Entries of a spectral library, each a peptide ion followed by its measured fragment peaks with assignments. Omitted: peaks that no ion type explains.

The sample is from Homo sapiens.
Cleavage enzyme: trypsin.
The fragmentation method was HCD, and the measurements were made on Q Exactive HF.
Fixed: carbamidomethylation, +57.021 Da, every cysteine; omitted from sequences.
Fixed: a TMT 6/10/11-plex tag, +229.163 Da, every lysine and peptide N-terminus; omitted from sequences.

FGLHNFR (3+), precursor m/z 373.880
110.072/1.00 (imm(H))
112.087/0.04 (imm(R-NH3))
120.081/0.31 (imm(F))
158.092/0.08 (y_1-NH3)
175.119/0.24 (y_1)
230.170/0.34 (cleaved tag)
252.109/0.05 (int. HN)
287.148/0.06 (y_4++)
305.161/0.04 (y_2-NH3)
322.188/0.06 (y_2)
349.243/0.07 (a_1)
377.238/0.17 (b_1)
406.265/0.05 (a_2)
419.204/0.07 (y_3-NH3)
434.260/0.43 (b_2)
436.230/0.21 (y_3)
519.350/0.16 (a_3)
547.344/0.12 (b_3)
573.289/0.05 (y_4)
743.395/0.03 (y_6)
Confidence: 99%

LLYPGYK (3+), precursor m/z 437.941
136.076/1.00 (imm(Y))
155.081/0.13 (int. PG)
230.170/0.65 (cleaved tag)
315.259/0.30 (a_1)
343.254/0.94 (b_1)
358.265/0.05 (y_1-H2O)
376.276/0.48 (y_1)
428.343/0.16 (a_2)
456.338/0.87 (b_2)
539.339/0.28 (y_2)
591.407/0.14 (a_3)
596.361/0.52 (y_3)
619.402/0.29 (b_3)
693.413/0.12 (y_4)
773.476/0.03 (b_5)
Confidence: 99%